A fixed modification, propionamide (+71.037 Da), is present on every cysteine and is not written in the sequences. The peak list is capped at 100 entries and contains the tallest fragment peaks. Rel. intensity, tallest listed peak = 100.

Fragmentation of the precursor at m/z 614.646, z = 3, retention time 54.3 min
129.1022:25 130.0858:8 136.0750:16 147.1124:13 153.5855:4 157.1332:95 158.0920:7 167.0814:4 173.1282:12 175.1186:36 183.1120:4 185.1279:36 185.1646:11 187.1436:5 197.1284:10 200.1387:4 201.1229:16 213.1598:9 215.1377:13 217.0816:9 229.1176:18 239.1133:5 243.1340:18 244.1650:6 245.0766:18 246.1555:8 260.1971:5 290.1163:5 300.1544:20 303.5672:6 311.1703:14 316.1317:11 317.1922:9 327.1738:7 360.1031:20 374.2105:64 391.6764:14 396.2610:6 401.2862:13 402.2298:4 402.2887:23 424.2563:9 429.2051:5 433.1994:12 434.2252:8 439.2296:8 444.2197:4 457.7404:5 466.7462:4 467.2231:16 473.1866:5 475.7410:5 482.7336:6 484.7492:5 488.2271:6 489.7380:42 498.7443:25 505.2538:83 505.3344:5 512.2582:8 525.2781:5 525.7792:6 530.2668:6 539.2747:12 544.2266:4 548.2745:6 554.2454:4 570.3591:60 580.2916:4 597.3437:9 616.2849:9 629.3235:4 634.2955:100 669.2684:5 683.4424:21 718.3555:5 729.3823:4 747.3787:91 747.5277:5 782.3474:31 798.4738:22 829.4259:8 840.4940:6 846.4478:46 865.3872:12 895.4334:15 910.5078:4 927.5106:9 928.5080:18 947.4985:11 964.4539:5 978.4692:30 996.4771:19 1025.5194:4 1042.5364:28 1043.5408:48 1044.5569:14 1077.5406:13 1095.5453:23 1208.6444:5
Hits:
- LDTHPAM(ox)ITVLEMGAAR	near certain, 99%
Modified residues: oxidation on M7 | Chemical formula: C78H132N22O25S2 | Share of listed intensity explained: 53% | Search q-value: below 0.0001 | Neutral mass: 1840.916 Da | Order not fixed by the main ion series: L1-D2, T3-H4, P5-M7
Fragment annotation: 158.09 (y1-NH3) | 175.12 (y1) | 185.16 (VL-CO internal) | 187.14 (IT-CO internal) | 197.13 (IT-H2O internal) | 201.12 (a2) | 213.16 (VL internal) | 215.14 (IT internal) | 217.08 (DT internal) | 229.12 (b2) | 239.11 (TH internal) | 243.13 (LE internal) | 246.16 (y2) | 316.13 (PAM(ox) internal) | 317.19 (y3) | 374.21 (y4) | 391.68 (b7 2+) | 439.23 (a4) | 467.22 (b4) | 488.23 (y5-NH3) | 489.74 (b9-H2O 2+) | 498.74 (b9 2+) | 505.25 (y5) | 539.27 (b10-H2O 2+) | 548.27 (b10 2+) | 616.28 (y6-H2O) | 634.30 (y6) | 747.38 (y7) | 782.35 (b7) | 829.43 (y8-NH3) | 846.45 (y8) | 895.43 (b8) | 947.50 (y9) | 978.47 (b9-H2O) | 996.48 (b9) | 1077.54 (b10-H2O) | 1095.55 (b10)
Probably mixed in: ALDEDLPVNIK [z=2] - 147.11 (y1) | 185.13 (b2) | 260.20 (y2) | 300.15 (b3) | 544.23 (b5) | 570.36 (y5) | 683.44 (y6) | 798.47 (y7) | 927.51 (y8) | 1042.54 (y9)

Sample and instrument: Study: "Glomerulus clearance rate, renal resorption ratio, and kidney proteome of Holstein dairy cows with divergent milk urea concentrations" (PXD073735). The sample was taken from Bos taurus. The sample: strain: German Holstein; material: kidney cortex and medulla; medium: total mixed ration, 15% crude protein. Digestion: trypsin. Spectra from Q Exactive HF.